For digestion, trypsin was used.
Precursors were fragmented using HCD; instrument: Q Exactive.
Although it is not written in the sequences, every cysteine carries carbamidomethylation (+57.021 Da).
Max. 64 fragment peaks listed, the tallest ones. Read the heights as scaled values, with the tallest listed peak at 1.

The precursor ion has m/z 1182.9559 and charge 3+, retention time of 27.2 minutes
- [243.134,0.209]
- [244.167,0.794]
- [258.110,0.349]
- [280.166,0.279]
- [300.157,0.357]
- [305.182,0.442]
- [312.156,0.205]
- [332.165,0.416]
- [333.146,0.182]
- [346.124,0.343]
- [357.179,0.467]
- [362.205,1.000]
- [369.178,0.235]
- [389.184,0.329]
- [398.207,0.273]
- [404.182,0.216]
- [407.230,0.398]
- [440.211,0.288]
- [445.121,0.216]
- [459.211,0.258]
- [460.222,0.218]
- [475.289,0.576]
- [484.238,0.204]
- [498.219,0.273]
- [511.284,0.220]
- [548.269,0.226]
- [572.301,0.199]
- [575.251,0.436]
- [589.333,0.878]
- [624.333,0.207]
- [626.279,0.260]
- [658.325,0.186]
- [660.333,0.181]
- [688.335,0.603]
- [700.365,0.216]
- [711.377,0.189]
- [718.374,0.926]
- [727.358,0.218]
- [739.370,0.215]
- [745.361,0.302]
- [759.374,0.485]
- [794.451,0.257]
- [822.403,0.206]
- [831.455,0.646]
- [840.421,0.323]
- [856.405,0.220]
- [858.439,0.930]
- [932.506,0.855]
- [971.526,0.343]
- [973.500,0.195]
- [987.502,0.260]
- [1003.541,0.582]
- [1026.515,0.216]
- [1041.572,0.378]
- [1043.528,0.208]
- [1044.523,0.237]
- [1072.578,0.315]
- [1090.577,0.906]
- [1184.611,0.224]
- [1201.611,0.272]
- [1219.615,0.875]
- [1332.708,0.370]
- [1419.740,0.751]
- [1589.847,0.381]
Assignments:
* 243.134 = EI internal
* 300.157 = DIA internal
* 305.182 = y3
* 332.165 = b3
* 346.124 = SEE internal
* 357.179 = LQD internal
* 362.205 = y4
* 389.184 = M(ox)LQ internal
* 407.230 = y8-H2O++
* 459.211 = ISEE internal
* 460.222 = b4
* 475.289 = y5
* 572.301 = y6-NH3
* 575.251 = b5
* 589.333 = y6
* 624.333 = b6-CH4SO
* 688.335 = b6
* 700.365 = y7-H2O
* 718.374 = y7
* 759.374 = b7
* 831.455 = y8
* 840.421 = b8-H2O
* 858.439 = b8
* 932.506 = y9
* 971.526 = b9
* 1003.541 = y10
* 1072.578 = b10
* 1090.577 = y11
* 1201.611 = y12-H2O
* 1219.615 = y12
* 1332.708 = y13
* 1419.740 = y14
* 1589.847 = y16
Possible sequences:
* AM(ox)LQDIAVLTGGTVISEEIGLSLESATLENLGSAK: very strong, 99%
Modifications: oxidation on M2
Explained intensity: 68%
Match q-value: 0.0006
Precursor neutral mass: 3545.846 Da
Residues whose order the peaks leave open: A1-L3, G11-I19, G20-L21, S33-K35